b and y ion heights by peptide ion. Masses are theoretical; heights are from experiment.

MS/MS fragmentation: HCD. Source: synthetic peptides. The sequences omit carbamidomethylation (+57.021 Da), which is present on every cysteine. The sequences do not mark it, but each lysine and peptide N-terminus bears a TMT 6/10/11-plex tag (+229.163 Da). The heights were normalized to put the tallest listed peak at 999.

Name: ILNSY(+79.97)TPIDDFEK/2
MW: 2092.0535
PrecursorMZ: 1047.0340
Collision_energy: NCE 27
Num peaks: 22
343.254 759 b1
376.276 769 y1
456.338 589 b2
505.318 110 y2
570.381 430 b3
652.387 999 y3
657.413 150 b4
767.414 789 y4
875.911 70 y12²⁺
882.441 589 y5
900.443 140 b5
1001.491 529 b6
1092.578 599 y7
1193.625 170 y8
1211.627 210 b8
1326.654 410 b9
1436.655 70 y9
1441.681 440 b10
1523.687 230 y10
1637.730 210 y11
1717.792 200 b12
1750.814 290 y12

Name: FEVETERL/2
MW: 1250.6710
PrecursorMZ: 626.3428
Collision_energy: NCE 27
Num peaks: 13
132.102 90 y1
288.203 490 y2
377.239 210 b1
506.281 420 b2
518.293 420 y4
560.795 999 b7²⁺
605.350 799 b3
647.336 140 y5
734.392 799 b4
746.404 420 y6
835.440 270 b5
875.447 280 y7
964.482 450 b6

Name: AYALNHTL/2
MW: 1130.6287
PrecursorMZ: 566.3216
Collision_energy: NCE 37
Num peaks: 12
132.102 20 y1
233.150 80 y2
301.207 150 b1
370.208 60 y3
450.250 140 b6²⁺
464.271 210 b2
484.251 20 y4
500.774 110 b7²⁺
535.308 559 b3
648.392 529 b4
762.435 999 b5
899.494 10 b6